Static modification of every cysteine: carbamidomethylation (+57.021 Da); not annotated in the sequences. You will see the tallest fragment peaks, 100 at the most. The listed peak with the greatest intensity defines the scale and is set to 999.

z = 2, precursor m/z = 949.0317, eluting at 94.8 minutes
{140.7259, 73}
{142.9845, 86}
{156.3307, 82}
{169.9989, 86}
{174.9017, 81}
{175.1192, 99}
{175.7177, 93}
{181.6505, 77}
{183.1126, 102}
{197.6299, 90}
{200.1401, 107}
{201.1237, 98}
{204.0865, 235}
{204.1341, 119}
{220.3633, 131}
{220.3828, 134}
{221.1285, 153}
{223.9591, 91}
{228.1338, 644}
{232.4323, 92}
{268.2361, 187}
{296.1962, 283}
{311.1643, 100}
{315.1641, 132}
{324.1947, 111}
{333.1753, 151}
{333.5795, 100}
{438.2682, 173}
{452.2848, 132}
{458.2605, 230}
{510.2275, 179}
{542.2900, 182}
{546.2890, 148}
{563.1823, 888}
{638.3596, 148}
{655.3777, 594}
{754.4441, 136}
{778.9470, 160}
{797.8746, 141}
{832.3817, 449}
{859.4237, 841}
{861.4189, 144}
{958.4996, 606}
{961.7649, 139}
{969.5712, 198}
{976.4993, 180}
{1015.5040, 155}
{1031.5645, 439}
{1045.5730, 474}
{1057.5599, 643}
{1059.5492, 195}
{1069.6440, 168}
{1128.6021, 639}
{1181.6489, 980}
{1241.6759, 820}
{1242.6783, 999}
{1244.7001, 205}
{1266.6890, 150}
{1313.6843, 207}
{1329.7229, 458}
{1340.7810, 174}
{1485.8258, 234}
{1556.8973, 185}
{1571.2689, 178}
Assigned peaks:
m/z 204.1341: y2 +GK
m/z 333.1753: y3 +E
m/z 546.2890: y5 +NV
m/z 859.4237: y8 +GQQ
m/z 958.4996: y9 +V
m/z 1057.5599: y10 +V
m/z 1128.6021: y11 +A
m/z 1241.6759: y12 +I
m/z 228.1338: b2 +IN
m/z 655.3777: b6
m/z 315.1641: y3-H2O
m/z 324.1947: b3-NH3
m/z 638.3596: b6-NH3
m/z 200.1401: a2
m/z 1242.6783: y12 M+1
Shortlist:
1) INISQVIAVVGQQNVEGK selected as M+1 [0.90]
Modified residues: none | Elemental formula: C82H142N24O27 | Calculated mass: 1895.0476 Da | Explained intensity: 40% | Source protein: DNA-directed RNA polymerase II subunit RPB1 (POLR2A, P24928) | Protein positions: 779-796 | Species: Homo sapiens | Residues the ladder does not order: I1-N2, I3-V6, G11-Q13, N14-V15, G17-K18

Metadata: Origin (species): Homo sapiens. Conditions of this sample: strain: NB4; material: cells; medium: RPMI-1640; method: label-free nanoLC-MS/MS, Q Exactive, Top10 HCD. The protease here was trypsin. Peptide fragmentation: HCD.